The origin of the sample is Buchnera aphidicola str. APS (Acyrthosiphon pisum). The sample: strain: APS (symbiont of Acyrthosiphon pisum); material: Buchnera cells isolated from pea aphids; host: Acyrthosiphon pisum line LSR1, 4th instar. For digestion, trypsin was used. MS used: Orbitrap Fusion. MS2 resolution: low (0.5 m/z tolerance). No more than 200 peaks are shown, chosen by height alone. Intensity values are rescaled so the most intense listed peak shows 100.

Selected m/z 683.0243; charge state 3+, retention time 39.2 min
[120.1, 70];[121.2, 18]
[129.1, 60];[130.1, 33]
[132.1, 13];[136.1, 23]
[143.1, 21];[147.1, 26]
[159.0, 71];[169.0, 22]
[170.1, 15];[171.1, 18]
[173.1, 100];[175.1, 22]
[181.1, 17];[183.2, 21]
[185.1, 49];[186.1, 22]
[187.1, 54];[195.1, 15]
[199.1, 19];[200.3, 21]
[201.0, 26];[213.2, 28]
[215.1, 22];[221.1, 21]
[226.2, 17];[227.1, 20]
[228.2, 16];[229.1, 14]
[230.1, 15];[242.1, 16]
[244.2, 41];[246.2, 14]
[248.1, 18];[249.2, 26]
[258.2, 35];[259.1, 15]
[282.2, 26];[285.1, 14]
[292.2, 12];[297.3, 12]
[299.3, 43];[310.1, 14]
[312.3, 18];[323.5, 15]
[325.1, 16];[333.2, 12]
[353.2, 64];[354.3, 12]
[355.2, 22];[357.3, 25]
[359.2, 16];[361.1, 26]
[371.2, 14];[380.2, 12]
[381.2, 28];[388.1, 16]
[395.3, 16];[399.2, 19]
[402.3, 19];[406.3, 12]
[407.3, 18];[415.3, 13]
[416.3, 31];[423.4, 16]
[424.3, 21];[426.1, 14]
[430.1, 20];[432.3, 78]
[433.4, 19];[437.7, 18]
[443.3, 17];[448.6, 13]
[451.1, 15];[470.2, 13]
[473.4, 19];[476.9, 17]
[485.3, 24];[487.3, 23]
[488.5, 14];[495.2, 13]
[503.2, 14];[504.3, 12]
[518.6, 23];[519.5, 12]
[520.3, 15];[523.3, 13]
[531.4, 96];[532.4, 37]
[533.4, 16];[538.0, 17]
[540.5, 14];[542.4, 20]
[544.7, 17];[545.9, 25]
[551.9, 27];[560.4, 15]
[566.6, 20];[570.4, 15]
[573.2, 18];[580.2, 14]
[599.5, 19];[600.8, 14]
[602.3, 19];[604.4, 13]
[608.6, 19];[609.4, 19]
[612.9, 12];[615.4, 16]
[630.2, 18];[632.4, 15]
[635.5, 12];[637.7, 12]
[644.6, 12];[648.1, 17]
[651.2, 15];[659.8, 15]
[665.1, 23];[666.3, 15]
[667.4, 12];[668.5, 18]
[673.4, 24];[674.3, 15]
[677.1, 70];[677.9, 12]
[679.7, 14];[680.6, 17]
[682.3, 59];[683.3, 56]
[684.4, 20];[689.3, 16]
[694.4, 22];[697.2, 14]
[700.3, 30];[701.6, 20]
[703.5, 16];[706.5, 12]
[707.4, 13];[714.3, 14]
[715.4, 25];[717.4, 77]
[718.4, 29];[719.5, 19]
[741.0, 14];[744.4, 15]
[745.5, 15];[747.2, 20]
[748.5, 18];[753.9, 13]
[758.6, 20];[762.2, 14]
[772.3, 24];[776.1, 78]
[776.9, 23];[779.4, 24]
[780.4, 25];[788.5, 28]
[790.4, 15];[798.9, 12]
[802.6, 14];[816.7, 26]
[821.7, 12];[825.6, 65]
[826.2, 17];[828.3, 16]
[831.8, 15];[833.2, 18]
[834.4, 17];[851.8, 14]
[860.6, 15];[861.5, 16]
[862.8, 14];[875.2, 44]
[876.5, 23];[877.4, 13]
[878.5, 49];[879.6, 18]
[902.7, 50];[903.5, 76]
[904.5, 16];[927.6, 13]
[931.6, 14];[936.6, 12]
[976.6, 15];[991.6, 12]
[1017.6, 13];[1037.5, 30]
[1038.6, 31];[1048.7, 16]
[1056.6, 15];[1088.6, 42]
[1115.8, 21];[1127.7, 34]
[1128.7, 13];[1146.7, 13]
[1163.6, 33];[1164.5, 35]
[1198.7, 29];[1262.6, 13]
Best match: QGLVVGTGHAAENITGFFTK, probability 98%
Modifications: none
Molecular formula: C92H143N25O28
Monoisotopic mass: 2046.0534 Da
Error: -1.2 ppm
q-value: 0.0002
Peak assignments:
  147.1 y1
  248.1 y2
  395.3 y3
  542.4 y4
  599.5 y5
  700.3 y6
  927.6 y8
  1056.6 y9
  1127.7 y10
  1198.7 y11
  668.5 y12(2+)
  776.1 y15(2+)
  825.6 y16(2+)
  875.2 y17(2+)
  931.6 y18(2+)
  299.3 b3
  991.6 b11
  129.1 y1-H2O
  677.1 prec-H2O(3+)
  120.1 F immonium
  1128.7 y10+i